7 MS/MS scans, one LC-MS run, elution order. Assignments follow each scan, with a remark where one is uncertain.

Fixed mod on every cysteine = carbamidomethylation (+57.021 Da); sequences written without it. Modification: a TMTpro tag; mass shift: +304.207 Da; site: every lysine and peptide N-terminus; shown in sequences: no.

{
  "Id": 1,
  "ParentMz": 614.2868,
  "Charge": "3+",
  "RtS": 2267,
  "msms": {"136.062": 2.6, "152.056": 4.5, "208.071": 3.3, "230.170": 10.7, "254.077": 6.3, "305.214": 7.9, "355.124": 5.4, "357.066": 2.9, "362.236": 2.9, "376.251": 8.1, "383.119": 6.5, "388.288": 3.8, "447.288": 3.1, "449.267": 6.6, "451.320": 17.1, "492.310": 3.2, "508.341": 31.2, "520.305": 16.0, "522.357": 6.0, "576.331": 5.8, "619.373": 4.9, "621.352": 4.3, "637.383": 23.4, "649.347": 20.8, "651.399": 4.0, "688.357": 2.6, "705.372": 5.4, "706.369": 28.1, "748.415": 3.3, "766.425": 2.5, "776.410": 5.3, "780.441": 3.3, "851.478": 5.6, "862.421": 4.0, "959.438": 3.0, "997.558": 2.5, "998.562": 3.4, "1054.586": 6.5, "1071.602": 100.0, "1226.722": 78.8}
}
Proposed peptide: GSAEGSS[+79.9663]DEEGK
Probability correct: 60%
Lower-ranked matches: GSAEGS[+79.9663]SDEEGK (35%)
Same sequence; the site is what is uncertain.
Assigned peaks (top candidate):
451.320,y1
508.341,y2
637.383,y3
766.425,y4
362.236,b1
449.267,b2
520.305,b3
649.347,b4
706.369,b5
619.373,y3-H2O
748.415,y4-H2O
688.357,b5-H2O
862.421,b7-H3PO4
492.310,a3
621.352,a4
305.214,whole tag

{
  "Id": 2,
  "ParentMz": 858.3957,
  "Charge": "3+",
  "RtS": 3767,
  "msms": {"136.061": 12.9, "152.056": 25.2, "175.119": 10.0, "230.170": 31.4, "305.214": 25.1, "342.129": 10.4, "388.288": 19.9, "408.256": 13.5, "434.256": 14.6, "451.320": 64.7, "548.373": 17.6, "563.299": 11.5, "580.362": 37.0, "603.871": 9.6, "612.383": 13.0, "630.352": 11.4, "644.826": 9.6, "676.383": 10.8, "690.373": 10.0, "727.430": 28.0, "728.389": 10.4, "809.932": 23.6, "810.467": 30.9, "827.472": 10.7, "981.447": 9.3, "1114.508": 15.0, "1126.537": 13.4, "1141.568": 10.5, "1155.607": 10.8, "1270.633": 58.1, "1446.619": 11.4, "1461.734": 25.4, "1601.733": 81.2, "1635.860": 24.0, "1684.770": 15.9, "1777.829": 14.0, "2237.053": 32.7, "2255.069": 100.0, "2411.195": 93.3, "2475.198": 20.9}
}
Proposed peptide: REGPVGGESDS[+79.9663]EDM[+15.9949]FEK
Probability correct: 70%
Lower-ranked matches: REGPVGGES[+79.9663]DSEDM[+15.9949]FEK (20%)
Same sequence; the site is what is uncertain.
Assigned peaks (top candidate):
451.320,y1
580.362,y2
727.430,y3
644.826,b10++
810.467,y4-CH4SO
630.352,b3-NH3
1155.607,b9-H2O
1270.633,b10-H2O
1601.733,b13-H3PO4
305.214,whole tag

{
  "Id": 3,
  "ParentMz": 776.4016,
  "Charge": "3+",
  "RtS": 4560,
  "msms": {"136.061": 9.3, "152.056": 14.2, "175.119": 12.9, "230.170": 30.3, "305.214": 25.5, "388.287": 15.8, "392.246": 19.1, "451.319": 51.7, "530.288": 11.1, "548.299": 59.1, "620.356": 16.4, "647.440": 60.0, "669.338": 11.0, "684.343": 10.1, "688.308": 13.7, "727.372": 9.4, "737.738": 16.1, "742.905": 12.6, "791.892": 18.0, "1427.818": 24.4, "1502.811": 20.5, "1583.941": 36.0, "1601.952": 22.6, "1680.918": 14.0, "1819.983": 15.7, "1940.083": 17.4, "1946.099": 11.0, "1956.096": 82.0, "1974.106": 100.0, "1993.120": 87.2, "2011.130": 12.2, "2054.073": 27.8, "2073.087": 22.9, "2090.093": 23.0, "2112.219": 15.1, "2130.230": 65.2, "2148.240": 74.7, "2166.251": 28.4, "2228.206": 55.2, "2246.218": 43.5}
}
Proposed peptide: SSS[+79.9663]PVTELTARS[+79.9663]PVK
Probability correct: 70%
Lower-ranked matches: SS[+79.9663]SPVTELTARS[+79.9663]PVK (10%)
Same sequence; the site is what is uncertain.
Assigned peaks (top candidate):
451.319,y1
647.440,y3
392.246,b1
1583.941,y12-H3PO4
548.299,b3-H3PO4
791.892,b12-H3PO4++
305.214,whole tag

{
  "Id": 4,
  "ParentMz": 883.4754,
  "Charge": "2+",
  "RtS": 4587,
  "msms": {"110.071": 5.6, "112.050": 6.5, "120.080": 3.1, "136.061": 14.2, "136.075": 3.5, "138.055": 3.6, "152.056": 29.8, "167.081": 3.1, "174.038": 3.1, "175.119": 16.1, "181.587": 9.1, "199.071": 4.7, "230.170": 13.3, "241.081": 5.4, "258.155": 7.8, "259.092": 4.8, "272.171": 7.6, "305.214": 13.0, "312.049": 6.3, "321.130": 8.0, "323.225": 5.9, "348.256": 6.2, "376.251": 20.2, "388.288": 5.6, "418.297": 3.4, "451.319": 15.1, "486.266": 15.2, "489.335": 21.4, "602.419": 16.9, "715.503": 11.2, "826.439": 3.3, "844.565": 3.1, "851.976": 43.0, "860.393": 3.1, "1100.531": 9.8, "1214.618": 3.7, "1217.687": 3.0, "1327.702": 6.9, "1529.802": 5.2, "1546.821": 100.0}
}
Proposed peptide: ALLIQGSNDVEM[+15.9949]R
Probability correct: 90%
Explained intensity: 29%
Assigned peaks:
175.119,y1
376.251,b1
489.335,b2
602.419,b3
715.503,b4
258.155,y2-CH4SO
486.266,y4-CH4SO
1100.531,y10-CH4SO
348.256,a1
305.214,whole tag

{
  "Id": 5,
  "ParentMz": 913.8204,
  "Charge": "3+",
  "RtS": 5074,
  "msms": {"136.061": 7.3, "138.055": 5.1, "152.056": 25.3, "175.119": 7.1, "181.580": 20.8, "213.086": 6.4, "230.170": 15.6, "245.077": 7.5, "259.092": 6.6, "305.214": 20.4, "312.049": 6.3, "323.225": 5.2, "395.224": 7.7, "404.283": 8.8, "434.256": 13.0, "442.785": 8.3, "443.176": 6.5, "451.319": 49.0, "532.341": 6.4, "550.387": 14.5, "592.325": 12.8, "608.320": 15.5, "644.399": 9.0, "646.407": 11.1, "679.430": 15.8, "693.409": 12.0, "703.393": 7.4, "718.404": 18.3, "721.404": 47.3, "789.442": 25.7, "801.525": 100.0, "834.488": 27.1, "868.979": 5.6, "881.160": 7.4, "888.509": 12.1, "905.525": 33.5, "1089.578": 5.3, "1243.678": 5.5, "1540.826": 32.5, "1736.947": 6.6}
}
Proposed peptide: ESSIIAPVPTEDVDT[+79.9663]PPRK
Probability correct: 98%
Explained intensity: 61%
Assigned peaks:
451.319,y1
801.525,y4
434.256,b1
608.320,b3
721.404,b4
834.488,b5
905.525,b6
442.785,y5-H3PO4++
1540.826,y11-H3PO4
1736.947,y13-H3PO4
868.979,y13-H3PO4++
703.393,b4-H2O
693.409,a4
881.160,p-H3PO4+++
245.077,ED internal
443.176,PTED internal
305.214,whole tag

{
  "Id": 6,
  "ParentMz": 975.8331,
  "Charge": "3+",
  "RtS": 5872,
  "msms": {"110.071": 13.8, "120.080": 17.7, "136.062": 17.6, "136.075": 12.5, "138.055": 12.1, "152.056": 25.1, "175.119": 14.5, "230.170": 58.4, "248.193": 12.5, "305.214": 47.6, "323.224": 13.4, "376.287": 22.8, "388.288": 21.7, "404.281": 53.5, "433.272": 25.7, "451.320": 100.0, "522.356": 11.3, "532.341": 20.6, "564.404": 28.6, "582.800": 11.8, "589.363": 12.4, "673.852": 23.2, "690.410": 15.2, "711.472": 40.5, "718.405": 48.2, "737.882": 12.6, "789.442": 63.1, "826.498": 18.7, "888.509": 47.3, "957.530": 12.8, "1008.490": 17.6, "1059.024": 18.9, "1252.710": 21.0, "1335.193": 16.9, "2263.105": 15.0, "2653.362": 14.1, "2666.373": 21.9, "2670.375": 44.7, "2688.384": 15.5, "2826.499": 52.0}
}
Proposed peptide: QQSTGSDRLS[+79.9663]QTPESLDFLK
Probability correct: 98%
Explained intensity: 36%
Assigned peaks:
451.320,y1
564.404,y2
711.472,y3
826.498,y4
1252.710,y8
433.272,b1
1008.490,b7
582.800,b8++
673.852,b10-H3PO4++
737.882,b11-H3PO4++
1059.024,b17-H3PO4++
120.080,imm(F)
305.214,whole tag

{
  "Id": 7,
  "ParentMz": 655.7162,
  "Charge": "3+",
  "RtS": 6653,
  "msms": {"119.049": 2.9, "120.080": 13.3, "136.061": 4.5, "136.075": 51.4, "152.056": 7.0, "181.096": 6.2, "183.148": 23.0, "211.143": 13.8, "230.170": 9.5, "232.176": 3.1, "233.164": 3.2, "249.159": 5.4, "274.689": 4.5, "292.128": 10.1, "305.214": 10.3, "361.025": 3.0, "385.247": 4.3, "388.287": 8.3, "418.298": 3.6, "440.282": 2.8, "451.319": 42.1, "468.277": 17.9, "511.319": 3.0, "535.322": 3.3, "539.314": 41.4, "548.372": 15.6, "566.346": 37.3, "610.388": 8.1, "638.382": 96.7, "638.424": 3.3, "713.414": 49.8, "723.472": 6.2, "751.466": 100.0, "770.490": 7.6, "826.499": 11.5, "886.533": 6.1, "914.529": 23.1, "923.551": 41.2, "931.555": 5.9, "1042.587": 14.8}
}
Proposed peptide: YAVLYQPLFDK
Probability correct: 99%
Explained intensity: 86%
Assigned peaks:
451.319,y1
566.346,y2
713.414,y3
826.499,y4
923.551,y5
468.277,b1
539.314,b2
638.382,b3
751.466,b4
914.529,b5
1042.587,b6
440.282,a1
511.319,a2
610.388,a3
723.472,a4
886.533,a5
183.148,PL-CO internal
211.143,PL internal
292.128,YQ internal
120.080,imm(F)
136.075,imm(Y)
305.214,whole tag

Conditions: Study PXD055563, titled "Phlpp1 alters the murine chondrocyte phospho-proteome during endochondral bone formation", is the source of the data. Sample: Mus musculus. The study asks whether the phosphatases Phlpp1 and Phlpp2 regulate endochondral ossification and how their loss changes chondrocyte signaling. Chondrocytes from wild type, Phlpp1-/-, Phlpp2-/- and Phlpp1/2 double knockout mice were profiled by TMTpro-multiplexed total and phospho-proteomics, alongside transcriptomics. The sample: material: chondrocytes; extract: phosphopeptide enriched (Fe-NTA); fraction: 07. The proteins had been digested by trypsin. Note that the instrument was Orbitrap Fusion Lumos.